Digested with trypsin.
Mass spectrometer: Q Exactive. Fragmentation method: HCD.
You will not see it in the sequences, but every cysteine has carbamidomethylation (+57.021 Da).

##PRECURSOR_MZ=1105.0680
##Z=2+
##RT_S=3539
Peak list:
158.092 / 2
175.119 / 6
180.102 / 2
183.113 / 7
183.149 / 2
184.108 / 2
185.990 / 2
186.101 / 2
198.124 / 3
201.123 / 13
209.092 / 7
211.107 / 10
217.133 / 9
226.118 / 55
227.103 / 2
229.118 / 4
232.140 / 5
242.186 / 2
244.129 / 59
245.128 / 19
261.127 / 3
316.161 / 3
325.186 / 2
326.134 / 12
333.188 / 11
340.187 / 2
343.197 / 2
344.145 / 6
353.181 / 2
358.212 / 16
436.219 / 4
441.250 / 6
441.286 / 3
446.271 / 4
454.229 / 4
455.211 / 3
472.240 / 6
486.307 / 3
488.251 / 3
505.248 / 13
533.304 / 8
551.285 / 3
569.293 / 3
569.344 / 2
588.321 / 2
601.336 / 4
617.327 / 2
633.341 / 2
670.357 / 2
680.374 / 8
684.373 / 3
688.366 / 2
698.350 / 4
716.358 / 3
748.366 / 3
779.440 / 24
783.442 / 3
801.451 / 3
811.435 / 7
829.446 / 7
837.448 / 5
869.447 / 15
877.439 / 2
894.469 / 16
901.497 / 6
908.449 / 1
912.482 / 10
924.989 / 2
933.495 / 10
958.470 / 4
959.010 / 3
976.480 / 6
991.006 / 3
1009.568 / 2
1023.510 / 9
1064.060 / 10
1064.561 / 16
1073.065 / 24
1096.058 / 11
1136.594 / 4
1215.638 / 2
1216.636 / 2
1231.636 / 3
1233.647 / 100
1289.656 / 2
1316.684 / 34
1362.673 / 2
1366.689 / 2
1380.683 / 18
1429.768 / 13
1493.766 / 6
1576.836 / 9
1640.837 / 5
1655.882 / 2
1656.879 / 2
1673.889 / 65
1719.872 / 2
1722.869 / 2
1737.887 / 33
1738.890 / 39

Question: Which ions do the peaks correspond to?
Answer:
ion	m/z
y1 +R	175.12
y2 +G	232.14
y3 +T	333.19
y4 +I	446.27
y5 +S	533.30
y6 +F	680.37
y7 +V	779.44
y8 +D	894.47
y9 +E	1023.51
y10 +I	1136.59
y11 +P	1233.65
y11^2	617.33
y12 +M[+15.9949]	1380.68
y13 +L	1493.77
y14 +F	1640.84
y15 +P	1737.89
y15^2	869.45
y16^2 +K	933.50
y17^2 +D	991.01
b2 +EV	229.12
b3 +D	344.15
b4 +K	472.24
b5 +P	569.29
b6 +F	716.36
b7 +L	829.45
b8 +M[+15.9949]	976.48
y1-NH3	158.09
y3-NH3	316.16
y8-NH3	877.44
y11-H2O	1215.64
y12-CH4SO	1316.68
y12-H2O	1362.67
y13-CH4SO	1429.77
y14-CH4SO	1576.84
y15-CH4SO	1673.89
y15-H2O	1719.87
y15-CH4SO^2	837.45
y16-CH4SO^2	901.50
y16-NH3^2	924.99
y17-CH4SO^2	959.01
b2-H2O	211.11
b3-H2O	326.13
b4-H2O	454.23
b4-NH3	455.21
b5-H2O	551.29
b6-H2O	698.35
b7-H2O	811.44
b8-CH4SO	912.48
b8-H2O	958.47
b12-CH4SO	1366.69
a2	201.12
a6	688.37
a7	801.45
precursor-CH4SO^2	1073.07
precursor-H2O^2	1096.06
PF-CO internal	217.13
DK internal	244.13
PF internal	245.13
LM[+15.9949] internal	261.13
PIE internal	340.19
VDK internal	343.20
PFL internal	358.21
KPFL internal	486.31
DKPF internal	488.25
PFLM[+15.9949] internal	505.25
y11-H2O+i	1216.64
y15+i	1738.89

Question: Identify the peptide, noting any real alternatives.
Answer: EVDKPFLM[+15.9949]PIEDVFSITGR - high